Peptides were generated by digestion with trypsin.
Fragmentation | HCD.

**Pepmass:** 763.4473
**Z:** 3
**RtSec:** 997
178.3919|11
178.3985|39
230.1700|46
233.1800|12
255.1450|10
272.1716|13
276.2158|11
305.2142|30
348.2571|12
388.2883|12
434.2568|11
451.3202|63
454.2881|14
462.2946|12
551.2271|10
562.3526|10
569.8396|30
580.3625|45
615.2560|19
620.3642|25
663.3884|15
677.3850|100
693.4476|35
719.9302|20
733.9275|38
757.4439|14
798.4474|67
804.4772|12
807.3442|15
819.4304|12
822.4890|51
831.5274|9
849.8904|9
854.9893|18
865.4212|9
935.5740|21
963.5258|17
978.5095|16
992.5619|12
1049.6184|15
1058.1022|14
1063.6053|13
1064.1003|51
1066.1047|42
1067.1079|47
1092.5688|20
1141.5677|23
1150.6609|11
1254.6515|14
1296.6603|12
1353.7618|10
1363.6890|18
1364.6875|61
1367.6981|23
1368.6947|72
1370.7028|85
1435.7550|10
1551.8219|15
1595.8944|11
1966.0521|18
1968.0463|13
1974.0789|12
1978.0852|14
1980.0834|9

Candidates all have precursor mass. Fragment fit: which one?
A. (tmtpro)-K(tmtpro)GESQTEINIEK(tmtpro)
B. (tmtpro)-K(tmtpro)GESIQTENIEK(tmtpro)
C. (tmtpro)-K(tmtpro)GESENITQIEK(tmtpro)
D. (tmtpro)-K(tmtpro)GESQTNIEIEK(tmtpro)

Candidate D. Compare the matched b and y ions: 12 for A, 9 for B, 8 for C and 17 for D.

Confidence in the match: 0.99
What each peak is: 305.2142 [whole tag] | 451.3202 [y1] | 462.2946 [b3++] | 562.3526 [y2-H2O] | 569.8396 [b5++] | 580.3625 [y2] | 620.3642 [b6++] | 677.3850 [b7++] | 693.4476 [y3] | 733.9275 [b8++] | 757.4439 [precursor-H2O+++] | 798.4474 [b9++] | 804.4772 [y4-H2O] | 822.4890 [y4] | 854.9893 [b10++] | 935.5740 [y5] | 1049.6184 [y6] | 1150.6609 [y7] | 1353.7618 [b7] | 1551.8219 [y11] | 1595.8944 [b9]
Probably co-isolated: (tmtpro)-EESQSIYIPR, charge 2, m/z 763.41; its peaks: 272.1716 [y2] | 865.4212 [b5] | 963.5258 [y8] | 978.5095 [b6] | 1092.5688 [y9] | 1141.5677 [b7] | 1254.6515 [b8]